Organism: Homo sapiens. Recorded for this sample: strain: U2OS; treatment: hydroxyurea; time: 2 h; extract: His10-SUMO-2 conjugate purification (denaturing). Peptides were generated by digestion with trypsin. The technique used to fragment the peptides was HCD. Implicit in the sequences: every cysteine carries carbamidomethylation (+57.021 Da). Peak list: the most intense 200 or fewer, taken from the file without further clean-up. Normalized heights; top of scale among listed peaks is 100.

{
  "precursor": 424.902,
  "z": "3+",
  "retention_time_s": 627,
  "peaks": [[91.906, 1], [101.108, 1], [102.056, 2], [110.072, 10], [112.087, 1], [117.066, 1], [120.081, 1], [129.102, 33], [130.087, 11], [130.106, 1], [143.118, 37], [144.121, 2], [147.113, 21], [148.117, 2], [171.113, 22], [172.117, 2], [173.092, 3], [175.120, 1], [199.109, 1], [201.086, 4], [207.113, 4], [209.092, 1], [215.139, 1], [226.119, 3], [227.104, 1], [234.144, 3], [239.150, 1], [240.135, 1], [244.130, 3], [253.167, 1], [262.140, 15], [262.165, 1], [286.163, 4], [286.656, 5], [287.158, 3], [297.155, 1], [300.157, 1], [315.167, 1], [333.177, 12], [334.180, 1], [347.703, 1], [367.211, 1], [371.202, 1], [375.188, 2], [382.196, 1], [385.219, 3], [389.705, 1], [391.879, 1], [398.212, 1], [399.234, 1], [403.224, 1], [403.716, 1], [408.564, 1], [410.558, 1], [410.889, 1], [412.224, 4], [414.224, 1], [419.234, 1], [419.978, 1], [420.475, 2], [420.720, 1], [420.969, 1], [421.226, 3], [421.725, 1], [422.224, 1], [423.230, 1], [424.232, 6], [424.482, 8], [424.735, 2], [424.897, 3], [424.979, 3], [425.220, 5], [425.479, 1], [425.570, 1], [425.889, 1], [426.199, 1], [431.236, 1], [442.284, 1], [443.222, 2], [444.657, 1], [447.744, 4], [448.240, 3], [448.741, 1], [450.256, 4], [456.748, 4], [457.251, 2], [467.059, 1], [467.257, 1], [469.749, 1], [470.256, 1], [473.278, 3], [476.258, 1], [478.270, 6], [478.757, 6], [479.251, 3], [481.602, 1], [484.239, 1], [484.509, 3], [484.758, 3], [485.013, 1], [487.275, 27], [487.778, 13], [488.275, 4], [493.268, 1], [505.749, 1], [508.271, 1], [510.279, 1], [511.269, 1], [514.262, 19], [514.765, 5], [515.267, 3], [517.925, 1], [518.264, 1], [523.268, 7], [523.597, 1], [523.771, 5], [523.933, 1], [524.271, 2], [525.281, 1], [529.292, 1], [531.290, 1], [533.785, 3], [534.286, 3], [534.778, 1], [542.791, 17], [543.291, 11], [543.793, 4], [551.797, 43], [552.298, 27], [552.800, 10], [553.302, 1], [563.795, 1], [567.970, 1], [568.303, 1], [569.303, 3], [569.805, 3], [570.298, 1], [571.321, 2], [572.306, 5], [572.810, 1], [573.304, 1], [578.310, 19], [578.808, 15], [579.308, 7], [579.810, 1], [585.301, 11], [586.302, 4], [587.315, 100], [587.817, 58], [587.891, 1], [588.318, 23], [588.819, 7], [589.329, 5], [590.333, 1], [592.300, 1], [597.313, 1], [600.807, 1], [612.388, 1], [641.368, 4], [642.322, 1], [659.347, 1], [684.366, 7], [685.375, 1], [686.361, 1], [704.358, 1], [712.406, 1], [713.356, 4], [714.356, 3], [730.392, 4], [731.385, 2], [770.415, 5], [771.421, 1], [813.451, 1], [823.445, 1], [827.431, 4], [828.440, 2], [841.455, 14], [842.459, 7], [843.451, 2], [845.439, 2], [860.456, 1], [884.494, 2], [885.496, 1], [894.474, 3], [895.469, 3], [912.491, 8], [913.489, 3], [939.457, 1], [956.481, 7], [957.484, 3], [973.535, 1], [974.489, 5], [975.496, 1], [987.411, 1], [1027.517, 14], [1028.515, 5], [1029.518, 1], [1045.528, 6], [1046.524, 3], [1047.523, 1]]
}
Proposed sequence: VAEIRDQKADK - 99%
Modified residues: none | Formula: C53H93N17O19 | Calculated mass: 1271.6834 Da | Share of listed intensity explained: 67% | Protein match: Remodeling and spacing factor 1 (RSF1, Q96T23) | Location: 788-798 | Taxon: Homo sapiens | Measured neutral mass: 1271.684 Da | Residues the ladder does not order: Q7-K8
Annotated peaks: 587.315 y10++, 587.817 y10++ iso1, 551.797 y9++, 143.118 a2, 129.102 y1-H2O, 552.298 y9++ iso1, 487.275 y8++, 588.318 y10++ iso2, 171.113 b2, 147.113 y1, 578.310 y10-H2O++, 514.262 internal EIRD, 542.791 y9-H2O++, 262.140 y2, 578.808 y10-H2O++ iso1, 487.778 y8++ iso1, 333.177 y3, 543.291 y9-H2O++ iso1, 130.087 y1-NH3, 552.800 y9++ iso2, 684.366 b6, 579.308 y10-H2O++ iso2, 588.819 y10++ iso3, 478.270 y8-H2O++, 478.757 y8-NH3++, 286.656 y5-NH3++, 589.329 y5, 572.306 y5-NH3, 543.793 y9-H2O++ iso2, 201.086 internal AE, 286.163 y5-H2O++, 488.275 y8++ iso2, 287.158 y5-NH3++ iso1, 515.267 internal EIRD iso1, 385.219 internal IRD, 244.130 y2-H2O, 173.092 internal AE-CO, 172.117 b2 iso1, 443.222 internal DQKA, 144.121 a2 iso1, 102.056 E immonium, 571.321 y5-H2O, 148.117 y1 iso1, 130.106 y1-H2O iso1, 101.108 K immonium, 685.375 b6 iso1, 300.157 b3, 112.087 R-NH3 immonium, 579.810 y10-H2O++ iso3, 553.302 y9++ iso3, 315.167 y3-H2O, 590.333 y5 iso1, 704.358 y6, 422.224 y7-NH3++, 334.180 y3 iso1, 563.795 b10++, 391.879 y10+++, 860.456 y7, 973.535 y8, 399.234 internal EIR